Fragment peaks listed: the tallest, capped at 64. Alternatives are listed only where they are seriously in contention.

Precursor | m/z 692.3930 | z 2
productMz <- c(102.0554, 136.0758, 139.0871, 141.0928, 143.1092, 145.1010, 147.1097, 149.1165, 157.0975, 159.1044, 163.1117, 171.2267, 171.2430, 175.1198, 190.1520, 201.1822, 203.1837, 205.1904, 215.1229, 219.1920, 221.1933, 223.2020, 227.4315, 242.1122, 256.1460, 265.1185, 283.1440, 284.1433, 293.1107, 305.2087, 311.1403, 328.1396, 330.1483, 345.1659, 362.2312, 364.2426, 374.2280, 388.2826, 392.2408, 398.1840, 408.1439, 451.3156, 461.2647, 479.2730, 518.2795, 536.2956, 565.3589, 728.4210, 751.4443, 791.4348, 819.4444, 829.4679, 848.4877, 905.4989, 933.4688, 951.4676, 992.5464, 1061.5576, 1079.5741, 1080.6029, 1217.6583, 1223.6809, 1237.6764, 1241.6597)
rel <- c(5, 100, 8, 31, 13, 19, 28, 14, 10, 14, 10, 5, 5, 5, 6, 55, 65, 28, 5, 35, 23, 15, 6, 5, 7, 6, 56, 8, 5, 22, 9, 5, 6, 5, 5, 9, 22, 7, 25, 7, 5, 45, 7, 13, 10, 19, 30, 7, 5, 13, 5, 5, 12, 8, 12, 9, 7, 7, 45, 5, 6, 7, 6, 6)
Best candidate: [iTRAQ8plex]-SSGPWNK[iTRAQ8plex], confident, 99%
Modified residues: an iTRAQ 8-plex tag on the N-terminus and an iTRAQ 8-plex tag on K7
Formula: C48[13C]14H98N16[15N]2O17
Bonds covered: 6 of 6
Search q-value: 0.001
Neutral mass: 1382.771 Da
Residues the ladder does not order: none
Peak identities: 451.3156 y1, 565.3589 y2, 751.4443 y3, 848.4877 y4, 905.4989 y5, 992.5464 y6, 392.2408 b1, 479.2730 b2, 536.2956 b3, 933.4688 b6, 461.2647 b2-H2O, 518.2795 b3-H2O, 364.2426 a1, 242.1122 internal-SGP, 305.2087 intact tag

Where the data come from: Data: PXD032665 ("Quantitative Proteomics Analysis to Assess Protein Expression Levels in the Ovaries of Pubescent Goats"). Sample origin: Capra hircus. The sample: strain: Anhui white goat; material: ovary; itraq mix: prepubertal and pubertal ovaries. Digest: trypsin. Spectra from Q Exactive HF.